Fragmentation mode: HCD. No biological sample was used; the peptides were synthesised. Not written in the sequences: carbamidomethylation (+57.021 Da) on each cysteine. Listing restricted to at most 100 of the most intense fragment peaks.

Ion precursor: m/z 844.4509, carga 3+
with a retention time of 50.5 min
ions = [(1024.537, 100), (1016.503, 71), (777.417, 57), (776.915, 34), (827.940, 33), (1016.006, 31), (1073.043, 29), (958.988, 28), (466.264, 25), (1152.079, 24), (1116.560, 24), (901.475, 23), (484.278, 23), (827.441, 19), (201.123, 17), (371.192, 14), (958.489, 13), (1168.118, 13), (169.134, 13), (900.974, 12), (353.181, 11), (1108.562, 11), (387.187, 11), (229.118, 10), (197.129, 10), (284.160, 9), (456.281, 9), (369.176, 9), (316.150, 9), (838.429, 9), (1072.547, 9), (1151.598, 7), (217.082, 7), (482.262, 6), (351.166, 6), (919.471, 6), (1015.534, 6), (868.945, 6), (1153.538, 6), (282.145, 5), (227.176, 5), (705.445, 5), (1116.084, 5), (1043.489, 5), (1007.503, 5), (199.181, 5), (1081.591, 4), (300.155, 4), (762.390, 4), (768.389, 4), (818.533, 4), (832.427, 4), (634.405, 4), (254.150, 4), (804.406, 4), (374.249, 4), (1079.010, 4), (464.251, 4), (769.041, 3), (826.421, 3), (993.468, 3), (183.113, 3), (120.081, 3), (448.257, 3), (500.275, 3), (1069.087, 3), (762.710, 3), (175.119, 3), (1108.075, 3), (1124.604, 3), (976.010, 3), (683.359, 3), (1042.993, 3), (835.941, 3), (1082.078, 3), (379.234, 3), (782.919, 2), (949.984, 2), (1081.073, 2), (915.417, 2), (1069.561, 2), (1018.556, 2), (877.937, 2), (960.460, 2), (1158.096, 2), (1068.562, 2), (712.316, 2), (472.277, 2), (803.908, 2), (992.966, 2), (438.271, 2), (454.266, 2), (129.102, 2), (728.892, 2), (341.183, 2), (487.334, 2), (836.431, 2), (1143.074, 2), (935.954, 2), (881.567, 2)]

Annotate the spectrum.
y1+ = 175.12; y3+ = 374.25; y4+ = 487.33; y5+ = 634.41; y6+ = 705.45; y7+ = 818.53; y14++ = 782.92; y16++ = 868.95; y17++ = 919.47; y18++ = 976.01; y19++ = 1024.54; y20++ = 1081.07; y21++ = 1124.60; y22++ = 1168.12; b2+ = 197.13; b3+ = 284.16; b4+ = 371.19; b5+ = 484.28; y19-H2O++ = 1015.53; y21-NH3++ = 1116.08; b4-H2O+ = 353.18; b5-H2O+ = 466.26; a2+ = 169.13; a5+ = 456.28; SDI internal = 316.15; LTGD internal = 387.19; immonium F = 120.08

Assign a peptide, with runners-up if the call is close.
PVSSIPLTGDSQTDSDIIAFIKAR - 99%

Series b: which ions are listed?
b2, b3, b4 and b5.

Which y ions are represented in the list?
y1, y3, y4, y5, y6, y7, y14, y16, y17, y18, y19, y20, y21 and y22.

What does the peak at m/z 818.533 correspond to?
m/z 818.533 is identified as y7+, representing the last 7 residues (IAFIKAR), charge 1+.

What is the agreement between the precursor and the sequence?
By calculation the m/z is 844.4499, which means an error of +1.2 ppm.